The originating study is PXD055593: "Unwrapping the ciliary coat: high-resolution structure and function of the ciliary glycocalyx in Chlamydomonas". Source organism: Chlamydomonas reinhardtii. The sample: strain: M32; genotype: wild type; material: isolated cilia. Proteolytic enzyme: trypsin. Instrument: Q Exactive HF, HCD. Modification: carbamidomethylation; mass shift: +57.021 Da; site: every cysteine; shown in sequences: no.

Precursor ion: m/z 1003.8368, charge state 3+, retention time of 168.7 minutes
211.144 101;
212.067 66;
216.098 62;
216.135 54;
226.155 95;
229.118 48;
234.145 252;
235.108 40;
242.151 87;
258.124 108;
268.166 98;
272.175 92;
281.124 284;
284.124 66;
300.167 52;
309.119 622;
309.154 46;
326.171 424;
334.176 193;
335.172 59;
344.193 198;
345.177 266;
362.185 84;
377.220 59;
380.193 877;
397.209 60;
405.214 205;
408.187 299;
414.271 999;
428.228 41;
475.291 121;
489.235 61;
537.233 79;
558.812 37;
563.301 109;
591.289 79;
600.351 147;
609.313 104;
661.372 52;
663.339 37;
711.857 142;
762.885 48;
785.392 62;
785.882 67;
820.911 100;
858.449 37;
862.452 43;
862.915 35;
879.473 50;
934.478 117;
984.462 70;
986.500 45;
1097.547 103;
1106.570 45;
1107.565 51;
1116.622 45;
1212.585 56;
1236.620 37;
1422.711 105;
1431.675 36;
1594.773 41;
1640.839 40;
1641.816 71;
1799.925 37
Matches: {"GN(-nh3)GPVEATPIDISHRDPIYDFAWLQSK": 0.35}
Neutral mass: 3008.489 Da
Ion assignments: 212.07 (b3+); 216.14 (y2-H2O+); 234.15 (y2+); 281.12 (a4+); 309.12 (b4+); 326.17 (PVE internal); 344.19 (y3-H2O+); 345.18 (y3-NH3+); 380.19 (a5+); 397.21 (PVEA internal); 408.19 (b5+); 428.23 (WLQ internal); 475.29 (y4+); 489.24 (y8-NH3++); 537.23 (b6+); 661.37 (y5+); 862.45 (y7-NH3+); 879.47 (y7+)